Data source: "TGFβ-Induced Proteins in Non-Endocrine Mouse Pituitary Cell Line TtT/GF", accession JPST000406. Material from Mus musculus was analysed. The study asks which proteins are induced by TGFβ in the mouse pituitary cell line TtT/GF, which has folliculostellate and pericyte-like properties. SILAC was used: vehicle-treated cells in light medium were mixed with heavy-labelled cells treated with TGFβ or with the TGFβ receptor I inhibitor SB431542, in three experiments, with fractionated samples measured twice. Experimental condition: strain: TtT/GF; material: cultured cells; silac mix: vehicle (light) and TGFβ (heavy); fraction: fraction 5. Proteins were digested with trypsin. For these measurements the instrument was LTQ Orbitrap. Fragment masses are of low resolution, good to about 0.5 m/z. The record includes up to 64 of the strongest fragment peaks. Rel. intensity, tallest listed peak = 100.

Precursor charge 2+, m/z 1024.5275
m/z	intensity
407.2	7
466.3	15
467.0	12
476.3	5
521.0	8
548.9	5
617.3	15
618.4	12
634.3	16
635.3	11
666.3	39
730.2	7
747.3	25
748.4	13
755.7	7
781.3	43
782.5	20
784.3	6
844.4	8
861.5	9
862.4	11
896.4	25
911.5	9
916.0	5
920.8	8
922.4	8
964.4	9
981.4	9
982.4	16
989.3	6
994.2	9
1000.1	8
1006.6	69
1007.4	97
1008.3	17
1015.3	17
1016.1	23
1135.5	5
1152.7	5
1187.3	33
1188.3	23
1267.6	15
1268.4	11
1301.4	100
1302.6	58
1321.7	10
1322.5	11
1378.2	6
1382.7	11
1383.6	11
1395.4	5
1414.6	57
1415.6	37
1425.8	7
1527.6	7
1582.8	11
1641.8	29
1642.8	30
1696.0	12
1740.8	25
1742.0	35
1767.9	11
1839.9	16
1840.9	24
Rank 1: HAVVNLINYQDDAELATR[Label:13C(6)]
Certainty: 99%
Chemical formula: C82[13C]6H140N26O30
Precursor mass error: -1.2 ppm
Intensity explained: 75%
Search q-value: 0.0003
Source protein: Catenin beta-1 (Ctnnb1, Q02248)
Species: Mus musculus
Order not shown by the fragments: H1-A2, Y9-Q10, A13-E14, L15-R18
Matched peaks: {"1301.4": "y11+", "1007.4": "b9-NH3+ or y9-NH3+", "1006.6": "b9-H2O+", "1302.6": "y11+ isotope", "1414.6": "y12+", "781.3": "y7+", "666.3": "y6+", "1415.6": "y12+ isotope", "1187.3": "y10+", "1642.8": "y14+ isotope", "1641.8": "y14+", "747.3": "b7+", "1740.8": "y15+", "896.4": "y8+", "1188.3": "y10+ isotope", "782.5": "y7+ isotope", "1015.3": "p-H2O++", "634.3": "b6+", "1839.9": "y16+", "617.3": "b6-NH3+", "466.3": "y4+", "1267.6": "b11+", "748.4": "b7+ isotope", "1383.6": "b12+ isotope", "1382.7": "b12+", "1268.4": "b11+ isotope", "1582.8": "b14+", "911.5": "y16-H2O++", "861.5": "b8+", "844.4": "b8-NH3+", "521.0": "b5+", "407.2": "b4+", "1527.6": "y13+", "1135.5": "b10-NH3+", "1152.7": "b10+"}